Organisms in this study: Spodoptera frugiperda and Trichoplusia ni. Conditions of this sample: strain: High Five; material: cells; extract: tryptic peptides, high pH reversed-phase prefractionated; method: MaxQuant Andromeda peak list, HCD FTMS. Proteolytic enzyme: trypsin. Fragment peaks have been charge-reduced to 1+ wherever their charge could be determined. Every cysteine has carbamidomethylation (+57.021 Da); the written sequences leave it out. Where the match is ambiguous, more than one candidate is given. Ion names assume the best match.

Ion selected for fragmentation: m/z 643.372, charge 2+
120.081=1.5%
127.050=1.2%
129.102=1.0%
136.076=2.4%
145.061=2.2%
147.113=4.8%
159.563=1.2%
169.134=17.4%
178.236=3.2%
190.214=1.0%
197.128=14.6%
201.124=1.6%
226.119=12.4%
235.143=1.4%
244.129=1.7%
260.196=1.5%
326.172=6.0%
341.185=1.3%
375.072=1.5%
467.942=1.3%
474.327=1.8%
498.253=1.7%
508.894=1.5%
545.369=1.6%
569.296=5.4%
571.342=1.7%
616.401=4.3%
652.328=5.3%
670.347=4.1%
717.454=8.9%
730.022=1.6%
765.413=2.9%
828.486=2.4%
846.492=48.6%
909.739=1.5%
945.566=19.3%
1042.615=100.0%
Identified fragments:
y1	147.11
y2	260.20
y4	474.33
y5	545.37
y6	616.40
y7	717.45
y8	846.49
y9	945.57
y10	1042.62
y11(2+)	571.34
b1	145.06
b2	244.13
b3	341.19
b5	569.30
b6	670.35
y1-18	129.10
y8-18	828.49
b2-18	226.12
b6-18	652.33
internal VP-28	169.13
internal VP	197.13
internal PVE	326.17
internal PVETA	498.25
Best candidate: [Carbamyl]-TVPVETAATLLK (0.90)
PTMs: carbamylation on the N-terminus
Chemical formula: C57H100N14O19
Calculated monoisotopic mass: 1284.7289 Da
Share of listed intensity explained: 92%
Bonds covered: 10 of 11
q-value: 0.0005
Stretches of unproven order: T9-L10